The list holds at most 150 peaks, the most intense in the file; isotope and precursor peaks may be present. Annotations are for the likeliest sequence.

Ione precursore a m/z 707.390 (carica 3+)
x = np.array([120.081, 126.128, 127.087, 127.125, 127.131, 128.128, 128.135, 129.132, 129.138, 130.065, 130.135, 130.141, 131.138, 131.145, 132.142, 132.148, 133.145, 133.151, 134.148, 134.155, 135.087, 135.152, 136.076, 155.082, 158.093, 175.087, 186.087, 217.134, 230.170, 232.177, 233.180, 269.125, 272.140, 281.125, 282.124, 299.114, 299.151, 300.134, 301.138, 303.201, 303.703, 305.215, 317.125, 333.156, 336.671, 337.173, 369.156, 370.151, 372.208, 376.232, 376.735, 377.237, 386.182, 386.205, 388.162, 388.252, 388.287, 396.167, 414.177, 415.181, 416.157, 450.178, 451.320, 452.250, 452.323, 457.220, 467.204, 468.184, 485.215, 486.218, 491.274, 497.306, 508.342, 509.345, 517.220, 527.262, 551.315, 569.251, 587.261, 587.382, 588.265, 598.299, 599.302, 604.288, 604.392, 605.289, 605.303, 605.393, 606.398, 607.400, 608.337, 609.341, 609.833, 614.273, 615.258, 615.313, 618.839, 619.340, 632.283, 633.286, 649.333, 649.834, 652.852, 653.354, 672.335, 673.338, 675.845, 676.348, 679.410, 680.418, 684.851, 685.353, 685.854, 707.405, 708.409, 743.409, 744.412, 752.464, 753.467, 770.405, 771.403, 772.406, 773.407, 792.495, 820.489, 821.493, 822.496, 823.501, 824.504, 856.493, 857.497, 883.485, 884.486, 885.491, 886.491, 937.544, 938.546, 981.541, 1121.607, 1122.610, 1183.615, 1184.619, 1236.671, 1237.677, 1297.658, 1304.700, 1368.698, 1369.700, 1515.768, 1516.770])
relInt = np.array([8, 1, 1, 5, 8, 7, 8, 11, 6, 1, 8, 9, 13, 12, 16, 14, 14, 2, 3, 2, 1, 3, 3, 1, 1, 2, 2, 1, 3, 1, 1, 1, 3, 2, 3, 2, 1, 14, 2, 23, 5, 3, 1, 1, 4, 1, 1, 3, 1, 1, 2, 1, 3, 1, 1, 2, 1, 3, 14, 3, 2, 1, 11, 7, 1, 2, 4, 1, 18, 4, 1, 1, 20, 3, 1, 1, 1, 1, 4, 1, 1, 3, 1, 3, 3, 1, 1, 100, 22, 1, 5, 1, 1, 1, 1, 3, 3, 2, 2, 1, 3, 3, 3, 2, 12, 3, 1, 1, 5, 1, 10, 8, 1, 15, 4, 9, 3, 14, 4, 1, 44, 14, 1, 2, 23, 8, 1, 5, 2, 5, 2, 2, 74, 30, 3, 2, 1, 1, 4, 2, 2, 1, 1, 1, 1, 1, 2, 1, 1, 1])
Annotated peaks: 451.320 -> y1, 508.342 -> y2, 605.393 -> y3, 303.201 -> y3²⁺, 752.464 -> y4, 376.735 -> y4²⁺, 823.501 -> y5, 937.544 -> y6, 1236.671 -> y8, 618.839 -> y8²⁺, 452.250 -> b1, 615.313 -> b2, 672.335 -> b3, 771.403 -> b4, 884.486 -> b5, 981.541 -> b6, 1183.615 -> b7, 1297.658 -> b8, 1368.698 -> b9, 1515.768 -> b10, 587.382 -> y3-H2O, 551.315 -> b2-CH4SO, 608.337 -> b3-CH4SO, 707.405 -> b4-CH4SO, 820.489 -> b5-CH4SO, 1304.700 -> b9-CH4SO, 743.409 -> a4, 856.493 -> a5, 127.087 -> int. PG-CO, 155.082 -> int. PG, 158.093 -> int. NA-CO, 186.087 -> int. NA, 272.140 -> int. PW(+15.99)-CO, 300.134 -> int. PW(+15.99), 317.125 -> int. W(+15.99)N, 333.156 -> int. NAF, 388.162 -> int. W(+15.99)NA, 414.177 -> int. PW(+15.99)N, 485.215 -> int. PW(+15.99)NA, 527.262 -> int. LPW(+15.99)N, 632.283 -> int. PW(+15.99)NAF, 120.081 -> imm. F, 136.076 -> imm. Y, 305.215 -> tag ion, 126.128 -> reporter ion, 127.125 -> reporter ion, 127.131 -> reporter ion, 128.128 -> reporter ion, 128.135 -> reporter ion, 129.132 -> reporter ion, 129.138 -> reporter ion, 130.135 -> reporter ion, 130.141 -> reporter ion, 131.138 -> reporter ion, 131.145 -> reporter ion, 132.142 -> reporter ion, 132.148 -> reporter ion, 133.145 -> reporter ion, 133.151 -> reporter ion, 134.148 -> reporter ion, 134.155 -> reporter ion, 135.152 -> reporter ion, 301.138 -> int. PW(+15.99) isotope, 303.703 -> y3²⁺ isotope, 377.237 -> y4²⁺ isotope, 415.181 -> int. PW(+15.99)N isotope, 452.323 -> y1 isotope, 486.218 -> int. PW(+15.99)NA isotope, 509.345 -> y2 isotope, 606.398 -> y3 isotope, 607.400 -> y3 2nd isotope, 609.341 -> b3-CH4SO isotope, 619.340 -> y8²⁺ isotope, 633.286 -> int. PW(+15.99)NAF isotope, 673.338 -> b3 isotope, 708.409 -> b4-CH4SO isotope, 744.412 -> a4 isotope, 753.467 -> y4 isotope, 772.406 -> b4 isotope, 773.407 -> b4 2nd isotope, 821.493 -> b5-CH4SO isotope, 822.496 -> b5-CH4SO 2nd isotope, 824.504 -> y5 isotope, 857.497 -> a5 isotope, 885.491 -> b5 isotope, 886.491 -> b5 2nd isotope, 938.546 -> y6 isotope, 1184.619 -> b7 isotope, 1237.677 -> y8 isotope, 1369.700 -> b9 isotope, 1516.770 -> b10 isotope
Ranking:
1. (+304.21)-M(+15.99)YGVLPW(+15.99)NAFPGK(+304.21), probability 85%
2. (+304.21)-M(+15.99)YGVLP(+15.99)WNAFPGK(+304.21), probability 5%
The fragments leave the site open.
Formula: C88[13C]14H152N18[15N]4O24S; Bonds covered: 12 of 12; Protein match: Myelin proteolipid protein (Plp1, P60202); Neutral mass: 2119.148 Da

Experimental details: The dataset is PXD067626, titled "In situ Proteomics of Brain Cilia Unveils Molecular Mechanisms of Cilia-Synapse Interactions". Sample: Mus musculus. Conditions of this sample: extract: streptavidin-enriched biotinylated proteins; fraction: fraction 10. Proteolytic enzyme: trypsin. The spectra were recorded with HCD fragmentation.